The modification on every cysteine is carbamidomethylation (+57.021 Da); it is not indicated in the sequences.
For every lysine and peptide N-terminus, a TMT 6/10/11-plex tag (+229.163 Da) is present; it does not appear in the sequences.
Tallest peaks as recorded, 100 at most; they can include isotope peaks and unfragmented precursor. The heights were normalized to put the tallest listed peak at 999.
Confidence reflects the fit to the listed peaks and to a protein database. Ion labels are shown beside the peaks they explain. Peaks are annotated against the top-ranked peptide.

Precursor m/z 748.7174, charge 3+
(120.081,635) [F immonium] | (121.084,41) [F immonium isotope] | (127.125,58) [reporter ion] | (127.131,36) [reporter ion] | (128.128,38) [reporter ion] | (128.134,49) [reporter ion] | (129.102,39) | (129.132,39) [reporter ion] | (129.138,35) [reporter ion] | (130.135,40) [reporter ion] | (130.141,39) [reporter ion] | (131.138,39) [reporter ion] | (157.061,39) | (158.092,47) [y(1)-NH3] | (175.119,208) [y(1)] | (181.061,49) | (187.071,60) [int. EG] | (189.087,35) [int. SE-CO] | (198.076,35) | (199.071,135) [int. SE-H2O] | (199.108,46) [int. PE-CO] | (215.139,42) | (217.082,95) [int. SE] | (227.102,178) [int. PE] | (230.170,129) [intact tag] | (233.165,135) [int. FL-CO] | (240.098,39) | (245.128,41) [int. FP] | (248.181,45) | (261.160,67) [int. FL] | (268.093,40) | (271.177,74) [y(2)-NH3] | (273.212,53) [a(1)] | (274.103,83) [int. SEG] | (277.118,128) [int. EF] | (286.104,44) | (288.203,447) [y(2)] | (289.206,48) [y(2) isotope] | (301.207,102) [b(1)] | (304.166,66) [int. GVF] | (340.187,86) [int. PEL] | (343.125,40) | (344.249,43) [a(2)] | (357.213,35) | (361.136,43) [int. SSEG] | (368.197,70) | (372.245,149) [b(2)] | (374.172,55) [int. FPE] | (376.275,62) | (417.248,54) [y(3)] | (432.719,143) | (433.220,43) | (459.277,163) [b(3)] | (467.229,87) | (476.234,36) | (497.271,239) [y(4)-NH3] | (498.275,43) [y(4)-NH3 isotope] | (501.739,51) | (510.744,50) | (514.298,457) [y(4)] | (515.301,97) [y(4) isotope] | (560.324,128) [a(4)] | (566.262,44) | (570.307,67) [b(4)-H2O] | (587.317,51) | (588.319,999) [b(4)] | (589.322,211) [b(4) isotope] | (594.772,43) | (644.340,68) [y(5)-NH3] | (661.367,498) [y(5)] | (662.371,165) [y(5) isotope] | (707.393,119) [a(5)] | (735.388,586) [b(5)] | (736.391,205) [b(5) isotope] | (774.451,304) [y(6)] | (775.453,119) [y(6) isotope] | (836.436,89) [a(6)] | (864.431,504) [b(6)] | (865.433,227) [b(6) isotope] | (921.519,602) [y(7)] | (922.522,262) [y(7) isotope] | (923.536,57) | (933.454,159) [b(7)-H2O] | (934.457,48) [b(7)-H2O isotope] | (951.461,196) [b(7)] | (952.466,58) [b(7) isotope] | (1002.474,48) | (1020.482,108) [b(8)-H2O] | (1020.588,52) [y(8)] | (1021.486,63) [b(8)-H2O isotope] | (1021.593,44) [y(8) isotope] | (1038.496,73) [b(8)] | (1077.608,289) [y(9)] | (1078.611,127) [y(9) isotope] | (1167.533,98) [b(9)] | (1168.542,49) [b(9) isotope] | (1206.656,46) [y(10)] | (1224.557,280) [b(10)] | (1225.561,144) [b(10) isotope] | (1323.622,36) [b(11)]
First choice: AASEFESSEGVFLFPELR (very strong)
Elemental formula: C100[13C]4H155N22[15N]O32; Precursor error: -0.4 ppm; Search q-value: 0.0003; Taxon: Homo sapiens; Order not fixed by the main ion series: none

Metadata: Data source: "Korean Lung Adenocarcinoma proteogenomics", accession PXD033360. The biological source of the sample is Homo sapiens. Sample conditions: material: lung tissue; clinical group: never-smoker lung adenocarcinoma without EGFR or ALK alteration; extract: tryptic peptides, high-pH reversed-phase fraction, global proteome; fraction: 8. The digest was prepared with trypsin. How were the spectra acquired? On Q Exactive, using HCD.